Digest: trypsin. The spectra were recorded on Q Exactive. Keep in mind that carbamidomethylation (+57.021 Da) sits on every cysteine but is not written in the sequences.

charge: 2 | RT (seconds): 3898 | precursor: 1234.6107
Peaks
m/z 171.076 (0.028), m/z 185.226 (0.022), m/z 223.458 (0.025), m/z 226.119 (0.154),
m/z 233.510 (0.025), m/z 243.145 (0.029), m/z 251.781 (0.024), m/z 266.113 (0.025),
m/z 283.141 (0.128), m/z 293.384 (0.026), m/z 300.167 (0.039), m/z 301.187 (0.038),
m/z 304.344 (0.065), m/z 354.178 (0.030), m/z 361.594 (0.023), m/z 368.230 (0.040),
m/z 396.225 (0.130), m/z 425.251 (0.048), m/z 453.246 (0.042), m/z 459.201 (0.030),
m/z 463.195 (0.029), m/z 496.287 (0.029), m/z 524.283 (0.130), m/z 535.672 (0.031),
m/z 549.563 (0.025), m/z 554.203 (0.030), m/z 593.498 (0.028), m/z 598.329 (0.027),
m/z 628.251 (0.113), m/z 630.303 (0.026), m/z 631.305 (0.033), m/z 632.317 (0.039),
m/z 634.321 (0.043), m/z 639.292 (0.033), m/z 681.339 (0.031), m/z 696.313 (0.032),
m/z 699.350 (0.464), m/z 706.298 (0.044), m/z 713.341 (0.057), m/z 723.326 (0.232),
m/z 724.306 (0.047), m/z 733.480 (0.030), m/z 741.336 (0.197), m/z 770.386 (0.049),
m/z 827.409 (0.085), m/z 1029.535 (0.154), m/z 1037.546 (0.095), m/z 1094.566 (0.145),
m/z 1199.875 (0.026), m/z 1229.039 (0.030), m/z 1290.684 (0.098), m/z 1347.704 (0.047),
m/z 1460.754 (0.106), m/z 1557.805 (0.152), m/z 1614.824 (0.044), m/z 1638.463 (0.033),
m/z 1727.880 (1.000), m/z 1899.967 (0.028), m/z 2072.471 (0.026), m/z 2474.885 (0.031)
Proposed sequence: GCAGPQGIP[Oxidation]GPP[Oxidation]GPVGPLGAP[Oxidation]GPMGPK [low, 50%]; alternatively GCAGPQGIP[Oxidation]GPP[Oxidation]GPVGPLGAPGPM[Oxidation]GPK [very low, 35%]
Labelled peaks (first sequence): internal P[Oxidation]G at 171.08; internal PQ at 226.12; internal GPQ at 283.14; y3 at 301.19; internal AGPQ at 354.18; internal PQGI at 396.23; b6-NH3 at 554.20; b7 at 628.25; y7 at 699.35; a8 at 713.34; b8-H2O at 723.33; b8-NH3 at 724.31; b8 at 741.34; y8 at 770.39; y9 at 827.41; y11 at 1037.55; y12 at 1094.57; y14 at 1290.68; y15 at 1347.70; y16 at 1460.75; y17 at 1557.81; y18 at 1614.82; y19 at 1727.88